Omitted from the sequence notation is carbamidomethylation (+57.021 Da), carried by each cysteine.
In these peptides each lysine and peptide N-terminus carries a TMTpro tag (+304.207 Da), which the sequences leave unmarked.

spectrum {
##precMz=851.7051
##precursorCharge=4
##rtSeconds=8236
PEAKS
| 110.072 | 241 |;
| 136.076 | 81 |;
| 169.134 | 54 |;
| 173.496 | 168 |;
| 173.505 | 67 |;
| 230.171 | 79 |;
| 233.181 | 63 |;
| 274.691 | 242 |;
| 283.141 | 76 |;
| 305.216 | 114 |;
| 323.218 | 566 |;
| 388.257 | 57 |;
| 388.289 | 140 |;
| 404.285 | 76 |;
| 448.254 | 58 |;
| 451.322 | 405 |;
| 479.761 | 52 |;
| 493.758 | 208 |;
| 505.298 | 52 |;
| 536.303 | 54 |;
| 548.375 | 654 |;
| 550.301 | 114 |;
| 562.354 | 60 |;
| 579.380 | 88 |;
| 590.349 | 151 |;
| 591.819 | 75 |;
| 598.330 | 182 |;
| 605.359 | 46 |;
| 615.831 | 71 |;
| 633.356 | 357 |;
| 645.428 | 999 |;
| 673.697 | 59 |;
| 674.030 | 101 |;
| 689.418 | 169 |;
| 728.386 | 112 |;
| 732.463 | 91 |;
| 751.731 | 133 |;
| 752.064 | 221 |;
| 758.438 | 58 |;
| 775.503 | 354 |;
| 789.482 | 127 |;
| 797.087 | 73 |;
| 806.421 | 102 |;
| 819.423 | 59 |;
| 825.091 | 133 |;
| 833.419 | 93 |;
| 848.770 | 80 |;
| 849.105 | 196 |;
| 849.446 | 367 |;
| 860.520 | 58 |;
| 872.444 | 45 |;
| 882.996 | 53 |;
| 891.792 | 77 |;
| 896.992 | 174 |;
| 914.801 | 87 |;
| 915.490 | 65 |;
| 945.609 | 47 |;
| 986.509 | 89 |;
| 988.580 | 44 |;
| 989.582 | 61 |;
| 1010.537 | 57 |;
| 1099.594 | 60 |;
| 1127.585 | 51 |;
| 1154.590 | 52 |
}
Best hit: VGEVCHITCKPEYAYGAAGSPPK (confidence 99%)
Mods: only the fixed ones
Monoisotopic mass: 3402.7886 Da
Intensity explained: 70%
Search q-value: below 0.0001
Protein match: Peptidyl-prolyl cis-trans isomerase FKBP4 (Fkbp4, P30416)
Position in protein: 99-121
Residues whose order the peaks leave open: G2-E3, T8-K10, P11-E12, Y13-A14
Fragment assignments: 110.072 (Imm-H), 136.076 (Imm-Y), 274.691 (y2(2+)), 305.216 (intact tag), 323.218 (y3(2+)), 404.285 (b1), 451.322 (y1), 493.758 (b6(2+)), 548.375 (y2), 550.301 (b7(2+)), 562.354 (a3), 590.349 (b3), 591.819 (b8-18(2+)), 598.330 (b10(3+)), 645.428 (y3), 673.697 (b12(3+)), 674.030 (b12(3+) isotope), 689.418 (b4), 732.463 (y4), 751.731 (b14(3+)), 752.064 (b14(3+) isotope), 789.482 (y5), 806.421 (y13(2+)), 825.091 (b16(3+)), 848.770 (b17(3+)), 849.105 (b17(3+) isotope), 849.446 (b5), 860.520 (y6), 872.444 (b18(3+)), 896.992 (b10(2+)), 986.509 (b6), 988.580 (y8), 1099.594 (b7)

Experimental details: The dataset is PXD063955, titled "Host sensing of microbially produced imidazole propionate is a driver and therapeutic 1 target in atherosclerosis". The sample was sourced from Mus musculus. For digestion, trypsin was used. Fragmentation was carried out by HCD, with Orbitrap Fusion as the instrument.